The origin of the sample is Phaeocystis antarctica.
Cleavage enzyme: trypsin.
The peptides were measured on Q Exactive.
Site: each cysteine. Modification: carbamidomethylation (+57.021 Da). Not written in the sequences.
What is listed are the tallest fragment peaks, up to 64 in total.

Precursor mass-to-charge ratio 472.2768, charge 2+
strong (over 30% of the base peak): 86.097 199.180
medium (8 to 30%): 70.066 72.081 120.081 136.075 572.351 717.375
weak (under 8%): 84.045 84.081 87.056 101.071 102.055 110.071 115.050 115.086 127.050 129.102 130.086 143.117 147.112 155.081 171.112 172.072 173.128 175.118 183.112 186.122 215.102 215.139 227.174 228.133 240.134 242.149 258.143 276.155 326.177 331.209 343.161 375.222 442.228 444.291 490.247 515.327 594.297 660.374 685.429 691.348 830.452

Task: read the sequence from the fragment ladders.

The neutral mass calculated from the precursor m/z 472.2768 and charge 2+ is 942.539 Da.

y series, C-terminal residue first, counted from water plus a proton (19.018):
y1 147.112: +128.094 = K
y2 276.155: +129.043 = E
y3 375.222: +99.067 = V
y4 490.247: +115.025 = D
y(n) 717.375: +227.128 = possibly A + R, or L/I + N, or Q + V (order not shown)
y(n) 830.452: +113.077 = L/I
MH+ minus the last y ion: 113.09 = L/I

Reading, N- to C-terminus: LL(227.128 Da)DVEK (unresolved stretches are given as masses). Leu and Ile weigh the same, so both are written L.

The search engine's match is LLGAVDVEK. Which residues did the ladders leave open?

Gap 227.128 -> GAV (227.127)
Whole peptide: calculated 942.539 Da, measured 942.539.

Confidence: confident
Ions assigned: 72.081 = imm V, 84.045 = imm E-H2O, 84.081 = imm K-NH3, 86.097 = imm L/I, 102.055 = imm E, 129.102 = y1-H2O, 130.086 = y1-NH3, 143.117 = internal LG-CO, 147.112 = y1, 171.112 = internal LG, 199.180 = a2, 215.102 = internal VD, 227.174 = b2, 228.133 = internal GAV, 242.149 = internal LGA, 258.143 = y2-H2O, 276.155 = y2, 343.161 = internal GAVD, 375.222 = y3, 490.247 = y4, 717.375 = y7, 830.452 = y8